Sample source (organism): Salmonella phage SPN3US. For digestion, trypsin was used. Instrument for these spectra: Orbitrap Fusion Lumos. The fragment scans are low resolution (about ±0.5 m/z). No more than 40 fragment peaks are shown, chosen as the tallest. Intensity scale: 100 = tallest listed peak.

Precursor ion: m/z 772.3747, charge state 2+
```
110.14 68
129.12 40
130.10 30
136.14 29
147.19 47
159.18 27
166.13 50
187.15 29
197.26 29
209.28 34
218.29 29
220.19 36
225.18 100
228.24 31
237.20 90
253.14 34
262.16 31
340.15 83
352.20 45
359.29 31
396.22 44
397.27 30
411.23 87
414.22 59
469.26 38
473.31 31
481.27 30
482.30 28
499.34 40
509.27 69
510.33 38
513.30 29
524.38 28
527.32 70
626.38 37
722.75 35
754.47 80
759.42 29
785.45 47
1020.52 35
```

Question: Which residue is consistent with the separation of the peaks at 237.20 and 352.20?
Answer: Gap of 115.00 observed, consistent with residue mass 115.03 for aspartate (D).

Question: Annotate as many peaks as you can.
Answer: 147.19 -> y1 +K; 218.29 -> y2 +A; 785.45 -> y7; 237.20 -> b2 +VH; 352.20 -> b3 +D; 481.27 -> b4 +E; 759.42 -> b6 +MF; 129.12 -> y1-18; 209.28 -> a2; 110.14 -> H immonium

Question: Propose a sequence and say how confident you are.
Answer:
* VHDEMFPLEEVAK	0.99

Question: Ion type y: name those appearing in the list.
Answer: y1, y2 and y7.

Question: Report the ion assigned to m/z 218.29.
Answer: Identity of m/z 218.29: y2 - the last 2 residues (AK), charge 1+.

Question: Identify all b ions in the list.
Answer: b2, b3, b4 and b6.